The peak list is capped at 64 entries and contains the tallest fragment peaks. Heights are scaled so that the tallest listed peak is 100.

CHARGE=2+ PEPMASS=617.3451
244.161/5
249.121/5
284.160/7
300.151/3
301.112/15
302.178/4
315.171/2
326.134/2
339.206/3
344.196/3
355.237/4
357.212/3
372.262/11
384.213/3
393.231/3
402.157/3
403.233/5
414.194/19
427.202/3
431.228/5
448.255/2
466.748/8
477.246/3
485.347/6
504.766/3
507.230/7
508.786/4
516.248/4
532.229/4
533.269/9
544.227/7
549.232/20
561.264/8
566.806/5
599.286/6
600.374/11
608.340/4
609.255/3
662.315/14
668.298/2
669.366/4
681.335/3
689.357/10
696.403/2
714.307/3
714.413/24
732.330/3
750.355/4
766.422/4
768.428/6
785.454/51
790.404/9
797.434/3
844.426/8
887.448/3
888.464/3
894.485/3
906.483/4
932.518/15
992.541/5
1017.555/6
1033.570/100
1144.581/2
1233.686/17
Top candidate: TVTFANDLKPK (confidence 0.99)
Mods: none; Elemental formula: C56H92N14O17; Calculated monoisotopic mass: 1232.6765 Da; Matched intensity: 53%; Cleavages seen: 7 of 10; From protein: Inhibitor of nuclear factor kappa-B kinase-interacting protein (IKBIP, Q70UQ0); Position in protein: 273-283; Precursor neutral mass: 1232.676 Da
Matched peaks:
244.161/5 ?
249.121/5 ?
284.160/7 b3-18
300.151/3 ?
301.112/15 ?
302.178/4 ?
315.171/2 ?
326.134/2 ?
339.206/3 ?
344.196/3 ?
355.237/4 y3-17
357.212/3 internal DLK
372.262/11 y3
384.213/3 ?
393.231/3 y7^2+
402.157/3 ?
403.233/5 ?
414.194/19 ?
427.202/3 ?
431.228/5 b4-18
448.255/2 ?
466.748/8 ?
477.246/3 ?
485.347/6 y4
504.766/3 ?
507.230/7 ?
508.786/4 ?
516.248/4 ?
532.229/4 ?
533.269/9 ?
544.227/7 ?
549.232/20 ?
561.264/8 ?
566.806/5 ?
599.286/6 ?
600.374/11 y5
608.340/4 parent-18^2+
609.255/3 ?
662.315/14 ?
668.298/2 ?
669.366/4 ?
681.335/3 ?
689.357/10 ?
696.403/2 y6-18
714.307/3 ?
714.413/24 y6
732.330/3 b7-17
750.355/4 ?
766.422/4 ?
768.428/6 y7-17
785.454/51 y7
790.404/9 ?
797.434/3 ?
844.426/8 b8-18
887.448/3 ?
888.464/3 ?
894.485/3 ?
906.483/4 ?
932.518/15 y8
992.541/5 ?
1017.555/6 ?
1033.570/100 y9
1144.581/2 ?
1233.686/17 parent

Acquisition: The analysed material came from Homo sapiens. The proteins were cleaved with trypsin. Data acquired on timsTOF Pro. Multiply charged fragments may be listed at their singly charged m/z, since the data were charge-deconvoluted.